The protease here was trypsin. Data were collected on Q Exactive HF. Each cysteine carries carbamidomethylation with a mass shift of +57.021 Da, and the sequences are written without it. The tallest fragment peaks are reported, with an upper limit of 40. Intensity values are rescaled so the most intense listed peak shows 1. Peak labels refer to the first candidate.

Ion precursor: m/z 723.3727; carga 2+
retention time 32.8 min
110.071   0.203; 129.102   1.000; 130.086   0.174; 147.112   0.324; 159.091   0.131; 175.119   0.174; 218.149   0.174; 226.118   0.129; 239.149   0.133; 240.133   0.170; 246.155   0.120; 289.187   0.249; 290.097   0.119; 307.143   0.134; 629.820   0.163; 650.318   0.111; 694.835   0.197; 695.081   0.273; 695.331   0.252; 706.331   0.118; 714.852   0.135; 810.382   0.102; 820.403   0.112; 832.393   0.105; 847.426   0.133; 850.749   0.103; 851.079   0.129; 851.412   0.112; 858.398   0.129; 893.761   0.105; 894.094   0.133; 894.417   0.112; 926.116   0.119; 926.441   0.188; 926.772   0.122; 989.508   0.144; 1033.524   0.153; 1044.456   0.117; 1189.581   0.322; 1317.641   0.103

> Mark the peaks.
147.112: y1
218.149: y2
289.187: y3
989.508: y9
1189.581: y11
1317.641: y12
858.398: b8
650.318: b12(2+)
129.102: y1-H2O
130.086: y1-NH3
239.149: b2-H2O
240.133: b2-NH3
714.852: precursor-NH3(2+)
159.091: Imm-W

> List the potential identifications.
KQAESAENWIAAK - firm, 99%

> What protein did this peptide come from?
Ig-like domain-containing protein (A0A7M7GIZ4), residues 395 to 407.

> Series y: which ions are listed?
y1, y2, y3, y9, y11 and y12.